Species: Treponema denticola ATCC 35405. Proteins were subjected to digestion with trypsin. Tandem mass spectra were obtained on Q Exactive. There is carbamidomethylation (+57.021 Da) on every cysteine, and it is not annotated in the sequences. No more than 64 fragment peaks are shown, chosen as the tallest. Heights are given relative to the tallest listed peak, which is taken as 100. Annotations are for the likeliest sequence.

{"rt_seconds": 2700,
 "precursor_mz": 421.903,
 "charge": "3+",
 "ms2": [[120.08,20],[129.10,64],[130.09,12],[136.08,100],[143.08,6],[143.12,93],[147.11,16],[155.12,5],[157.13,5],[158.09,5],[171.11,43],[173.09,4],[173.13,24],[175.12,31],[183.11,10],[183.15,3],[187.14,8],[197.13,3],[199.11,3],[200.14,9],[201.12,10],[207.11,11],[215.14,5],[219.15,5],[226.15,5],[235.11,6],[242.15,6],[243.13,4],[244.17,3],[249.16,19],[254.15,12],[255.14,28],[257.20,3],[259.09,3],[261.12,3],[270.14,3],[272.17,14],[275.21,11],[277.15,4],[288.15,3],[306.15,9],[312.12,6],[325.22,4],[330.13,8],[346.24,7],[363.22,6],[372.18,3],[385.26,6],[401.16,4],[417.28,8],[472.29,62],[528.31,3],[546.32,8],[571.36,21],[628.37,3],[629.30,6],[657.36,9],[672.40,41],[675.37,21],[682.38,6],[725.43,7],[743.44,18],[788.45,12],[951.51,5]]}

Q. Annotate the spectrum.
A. 147.11 [y1 +K]; 275.21 [y2 +K]; 346.24 [y3 +A]; 417.28 [y4 +A]; 546.32 [y5 +E]; 675.37 [y6 +E]; 788.45 [y7 +I]; 951.51 [y8 +Y]; 171.11 [b2 +AV]; 242.15 [b3 +A]; 129.10 [y1-H2O]; 130.09 [y1-NH3]; 257.20 [y2-H2O]; 528.31 [y5-H2O]; 657.36 [y6-H2O]; 143.12 [a2]; 306.15 [int AAY]; 312.12 [int EEA-H2O]; 330.13 [int EEA]; 372.18 [int IEE]; 401.16 [int EEAA]; 136.08 [Y immonium]

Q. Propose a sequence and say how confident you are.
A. AVAAYIEEAAKK
ID confidence: firm